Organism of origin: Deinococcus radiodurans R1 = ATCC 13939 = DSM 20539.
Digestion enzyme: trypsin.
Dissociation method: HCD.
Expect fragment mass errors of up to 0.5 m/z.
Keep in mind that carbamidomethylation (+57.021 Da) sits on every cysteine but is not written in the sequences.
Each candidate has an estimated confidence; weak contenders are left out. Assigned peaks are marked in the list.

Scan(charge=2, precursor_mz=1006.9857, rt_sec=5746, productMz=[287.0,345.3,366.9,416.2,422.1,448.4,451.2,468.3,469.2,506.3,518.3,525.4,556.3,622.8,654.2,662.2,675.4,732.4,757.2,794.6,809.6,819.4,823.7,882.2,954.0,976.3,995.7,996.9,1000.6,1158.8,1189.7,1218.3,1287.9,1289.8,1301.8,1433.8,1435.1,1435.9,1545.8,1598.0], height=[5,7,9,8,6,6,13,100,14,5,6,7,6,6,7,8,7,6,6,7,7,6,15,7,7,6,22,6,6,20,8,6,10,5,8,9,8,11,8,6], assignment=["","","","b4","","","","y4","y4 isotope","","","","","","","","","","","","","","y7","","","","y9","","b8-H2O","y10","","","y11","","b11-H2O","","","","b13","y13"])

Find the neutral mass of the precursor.
2011.957 Da = 2 × (m/z − 1.00728).

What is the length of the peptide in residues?
It has 17 residues.

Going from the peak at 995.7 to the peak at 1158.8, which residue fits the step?
Gap of 163.1 observed, consistent with residue mass 163.1 for tyrosine (Y).

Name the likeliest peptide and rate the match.
ATNEYFEYGDELIPPVR
Confidence in the match: 0.99

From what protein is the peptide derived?
Cleavage and polyadenylation specificity factor-related protein (DR_A0069, Q9RZ85), residues 295 to 311.

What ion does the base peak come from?
m/z 468.3 is assigned as y4, that is, the last 4 residues (PPVR), charge 1+.

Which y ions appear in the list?
y4, y7, y9, y10, y11 and y13.

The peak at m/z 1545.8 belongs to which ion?
m/z 1545.8 is due to b13, that is, the first 13 residues (ATNEYFEYGDELI), charge 1+.